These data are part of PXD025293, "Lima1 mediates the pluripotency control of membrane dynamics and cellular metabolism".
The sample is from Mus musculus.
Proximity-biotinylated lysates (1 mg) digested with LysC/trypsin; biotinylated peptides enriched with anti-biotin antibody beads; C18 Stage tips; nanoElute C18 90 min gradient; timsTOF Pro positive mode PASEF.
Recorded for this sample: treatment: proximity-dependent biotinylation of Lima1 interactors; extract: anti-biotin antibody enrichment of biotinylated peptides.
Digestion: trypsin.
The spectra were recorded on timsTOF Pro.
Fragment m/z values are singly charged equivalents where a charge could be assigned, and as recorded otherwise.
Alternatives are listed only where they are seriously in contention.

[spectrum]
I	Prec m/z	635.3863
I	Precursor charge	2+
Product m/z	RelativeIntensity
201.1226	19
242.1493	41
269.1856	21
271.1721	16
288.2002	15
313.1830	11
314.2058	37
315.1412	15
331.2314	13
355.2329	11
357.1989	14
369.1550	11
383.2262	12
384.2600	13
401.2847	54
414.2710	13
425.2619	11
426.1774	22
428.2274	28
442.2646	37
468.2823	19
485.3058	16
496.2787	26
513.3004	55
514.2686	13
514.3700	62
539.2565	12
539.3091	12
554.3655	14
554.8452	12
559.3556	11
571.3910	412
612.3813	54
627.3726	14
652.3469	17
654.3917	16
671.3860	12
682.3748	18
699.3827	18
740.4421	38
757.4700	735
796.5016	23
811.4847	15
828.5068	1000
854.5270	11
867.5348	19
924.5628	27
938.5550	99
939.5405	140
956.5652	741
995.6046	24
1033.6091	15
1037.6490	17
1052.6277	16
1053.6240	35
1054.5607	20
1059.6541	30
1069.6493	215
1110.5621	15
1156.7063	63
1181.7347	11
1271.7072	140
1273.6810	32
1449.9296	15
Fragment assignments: 288.20 is y2 +LR | 401.28 is y3 +I | 514.37 is y4 +L | 571.39 is y5 +G | 757.47 is y6 +W | 828.51 is y7 +A | 956.57 is y8 +Q | 1069.65 is y9 +L | 201.12 is b2 +SL | 314.21 is b3 +L | 442.26 is b4 +Q | 513.30 is b5 +A | 699.38 is b6 +W | 271.17 is y2-NH3 | 384.26 is y3-NH3 | 554.37 is y5-NH3 | 740.44 is y6-NH3 | 811.48 is y7-NH3 | 939.54 is y8-NH3 | 1052.63 is y9-NH3 | 496.28 is b5-NH3 | 414.27 is a4 | 485.31 is a5 | 671.39 is a6 | 242.15 is internal LQ | 355.23 is internal LLQ | 428.23 is internal AWGL
Top hit: SLLQAWGLILR
Confidence: very strong, 99%
Monoisotopic mass: 1268.7605 Da; Precursor mass error: -1.9 ppm; Intensity explained: 80%; Bond coverage: 8 of 10; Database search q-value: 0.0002; Source protein: Midasin (Mdn1, A2ANY6); Protein's organism: Mus musculus; Measured neutral mass: 1268.758 Da